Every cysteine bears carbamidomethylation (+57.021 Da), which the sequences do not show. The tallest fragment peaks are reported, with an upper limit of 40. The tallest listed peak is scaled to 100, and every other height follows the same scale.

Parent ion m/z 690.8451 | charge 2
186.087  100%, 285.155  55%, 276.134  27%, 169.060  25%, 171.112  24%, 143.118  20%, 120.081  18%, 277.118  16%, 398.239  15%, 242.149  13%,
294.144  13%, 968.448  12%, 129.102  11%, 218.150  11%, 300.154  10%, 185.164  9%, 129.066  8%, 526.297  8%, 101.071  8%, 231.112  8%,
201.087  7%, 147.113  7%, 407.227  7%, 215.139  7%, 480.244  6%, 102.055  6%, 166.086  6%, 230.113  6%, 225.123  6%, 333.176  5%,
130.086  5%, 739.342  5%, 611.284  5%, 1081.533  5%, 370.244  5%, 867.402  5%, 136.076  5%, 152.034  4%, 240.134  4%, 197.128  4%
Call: VAELTQQMFDAK, confident, 99%
Modifications: none; Chemical formula: C60H97N15O20S; Theoretical neutral mass: 1379.6755 Da; Backbone bonds with an ion: 10 of 11; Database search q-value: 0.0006; Observed mass: 1379.676 Da; Peptide ends: one end was not made by the enzyme; Stretches of unproven order: V1-A2
Ions assigned:
b2 171.112
a2 143.118
imm(F) 120.081
y8 968.448
y1-H2O 129.102
y2 218.150
b3 300.154
imm(Q) 101.071
y1 147.113
y4 480.244
imm(E) 102.055
y3 333.176
y1-NH3 130.086
y6 739.342
y5 611.284
y9 1081.533
y7 867.402

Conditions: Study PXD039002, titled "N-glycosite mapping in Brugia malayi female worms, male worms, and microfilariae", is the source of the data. Organism(s): Brugia malayi. The proteins were cleaved with trypsin. Recorded with HCD fragmentation (instrument: Q Exactive).